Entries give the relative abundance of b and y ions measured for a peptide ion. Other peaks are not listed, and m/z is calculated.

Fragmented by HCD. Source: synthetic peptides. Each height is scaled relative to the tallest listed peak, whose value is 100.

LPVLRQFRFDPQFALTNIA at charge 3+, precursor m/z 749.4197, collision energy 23
203.139 <7> [y2]; 317.182 <2> [y3]; 418.230 <3> [y4]; 531.314 <1> [y5]
602.351 <1> [y6]; 636.864 <6> [b10^2+]; 749.419 <52> [y7]; 749.420 <52> [b12^2+]
822.954 <9> [b13^2+]; 858.473 <28> [b14^2+]; 915.015 <34> [b15^2+]; 965.539 <19> [b16^2+]
1022.560 <100> [b17^2+]; 1079.102 <1> [b18^2+]; 1272.721 <1> [b10]

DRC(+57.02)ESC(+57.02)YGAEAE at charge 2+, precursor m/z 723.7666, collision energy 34
148.060 <94> [y1]; 219.098 <100> [y2]; 272.135 <8> [b2]; 348.140 <6> [y3]
404.639 <5> [b6^2+]; 419.177 <2> [y4]; 432.166 <4> [b3]; 476.199 <2> [y5]
486.171 <6> [b7^2+]; 514.682 <34> [b8^2+]; 550.200 <12> [b9^2+]; 561.209 <20> [b4]
614.721 <3> [b10^2+]; 639.262 <2> [y6]; 648.241 <14> [b5]; 650.240 <1> [b11^2+]
808.271 <37> [b6]; 971.335 <28> [b7]; 1028.356 <50> [b8]; 1099.393 <47> [b9]
1228.436 <40> [b10]; 1299.473 <4> [b11]

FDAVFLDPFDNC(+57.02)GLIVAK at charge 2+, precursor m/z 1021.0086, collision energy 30
147.113 <5> [y1]; 218.150 <11> [y2]; 263.103 <29> [b2]; 317.218 <13> [y3]
334.140 <87> [b3]; 430.302 <8> [y4]; 433.208 <28> [b4]; 580.277 <10> [b5]
600.408 <6> [y6]; 617.318 <18> [y11^2+]; 674.832 <4> [y12^2+]; 760.439 <5> [y7]
874.482 <12> [y8]; 989.508 <6> [y9]; 1233.630 <100> [y11]; 1348.657 <44> [y12]
1461.741 <23> [y13]; 1608.809 <23> [y14]

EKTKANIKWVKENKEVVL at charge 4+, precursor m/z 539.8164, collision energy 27
132.102 <100> [y1]; 231.170 <23> [y2]; 258.145 <3> [b2]; 359.193 <3> [b3]
457.277 <5> [b8^2+]; 457.938 <1> [y11^3+]; 479.782 <2> [y8^2+]; 487.287 <3> [b4]
523.963 <2> [b13^3+]; 529.316 <3> [y9^2+]; 550.317 <4> [b9^2+]; 557.326 <6> [y14^3+]
566.661 <5> [b14^3+]; 599.851 <3> [b10^2+]; 600.024 <10> [y15^3+]; 609.676 <13> [b15^3+]
622.356 <13> [y10^2+]; 633.707 <51> [y16^3+]; 642.698 <50> [b16^3+]; 663.898 <4> [b11^2+]
675.721 <61> [b17^3+]; 686.403 <6> [y11^2+]; 701.419 <4> [y6]; 742.945 <2> [y12^2+]
785.441 <8> [b13^2+]; 785.452 <8> [b7]; 830.462 <3> [y7]; 835.485 <11> [y14^2+]
913.547 <2> [b8]; 958.557 <2> [y8]; 963.544 <2> [b16^2+]

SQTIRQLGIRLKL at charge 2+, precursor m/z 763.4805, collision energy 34
132.102 <10> [y1]; 216.098 <60> [b2]; 260.197 <19> [y2]; 317.146 <23> [b3]
373.281 <8> [y3]; 577.344 <53> [b10^2+]; 586.331 <19> [b5]; 605.411 <10> [y10^2+]
697.933 <100> [b12^2+]; 699.488 <26> [y6]; 812.572 <20> [y7]; 884.495 <18> [b8]
940.630 <28> [y8]; 997.579 <9> [b9]